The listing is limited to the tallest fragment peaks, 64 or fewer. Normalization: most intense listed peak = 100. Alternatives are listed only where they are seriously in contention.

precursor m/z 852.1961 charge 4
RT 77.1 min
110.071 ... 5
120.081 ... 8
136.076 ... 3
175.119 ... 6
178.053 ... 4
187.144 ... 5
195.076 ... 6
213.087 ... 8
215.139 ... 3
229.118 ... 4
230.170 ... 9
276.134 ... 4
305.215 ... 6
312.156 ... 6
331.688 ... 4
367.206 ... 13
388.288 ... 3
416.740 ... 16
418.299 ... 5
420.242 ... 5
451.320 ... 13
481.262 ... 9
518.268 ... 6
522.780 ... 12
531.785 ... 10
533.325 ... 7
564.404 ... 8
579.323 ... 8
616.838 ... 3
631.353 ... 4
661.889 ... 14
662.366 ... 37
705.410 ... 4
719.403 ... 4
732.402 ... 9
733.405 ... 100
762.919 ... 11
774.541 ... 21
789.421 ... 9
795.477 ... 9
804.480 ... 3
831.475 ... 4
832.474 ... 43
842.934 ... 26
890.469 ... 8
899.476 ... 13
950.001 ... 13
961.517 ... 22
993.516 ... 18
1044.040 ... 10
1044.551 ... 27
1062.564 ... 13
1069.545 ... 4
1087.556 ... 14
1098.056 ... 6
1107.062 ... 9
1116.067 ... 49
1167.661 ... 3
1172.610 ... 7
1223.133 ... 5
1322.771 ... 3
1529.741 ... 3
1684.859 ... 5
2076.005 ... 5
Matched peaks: 175.119 (y1+ +R) | 518.268 (y4+ +TQN) | 631.353 (y5+ +L) | 732.402 (y6+ +T) | 789.421 (y7+ +G) | 890.469 (y8+ +T) | 1322.771 (y9+ +K[TMTpro]) | 661.889 (y9++) | 719.403 (y10++ +D) | 762.919 (y11++ +S) | 1684.859 (y12+ +C[Carbamidomethyl]) | 842.934 (y12++) | 899.476 (y13++ +I) | 950.001 (y14++ +T) | 993.516 (y15++ +S) | 1044.040 (y16++ +T) | 1087.556 (y17++ +S) | 1116.067 (y18++ +G) | 1172.610 (y19++ +L) | 1223.133 (y20++ +T) | 420.242 (b1+ +[TMTpro]-N[Deamidated]) | 533.325 (b2+ +L) | 662.366 (b3+ +E) | 733.405 (b4+ +A) | 832.474 (b5+ +V) | 961.517 (b6+ +E) | 1062.564 (b7+ +T) | 1107.062 (y18-H2O++) | 1044.551 (b7-H2O+) | 705.410 (a4+) | 804.480 (a5+) | 187.144 (internal TL-CO) | 215.139 (internal TL) | 229.118 (internal VE) | 305.215 (cleaved tag)
Best hit: [TMTpro]-N[Deamidated]LEAVETLGSTSTIC[Carbamidomethyl]SDK[TMTpro]TGTLTQNR, near certain
Elemental formula: C129[13C]14H243N35[15N]4O53S
Calculated mass: 3404.7590 Da
Precursor error: -1.1 ppm
Share of listed intensity explained: 71%
Bonds covered: 23 of 25
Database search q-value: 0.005
Neutral mass: 3404.755 Da
Residues the ladder does not order: T23-N25

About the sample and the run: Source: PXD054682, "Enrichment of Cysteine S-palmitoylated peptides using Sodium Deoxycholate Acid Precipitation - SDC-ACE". Organisms in this study: Acyrthosiphon pisum and Mus musculus. Proteins were proteolysed with trypsin. Fragmentation by HCD.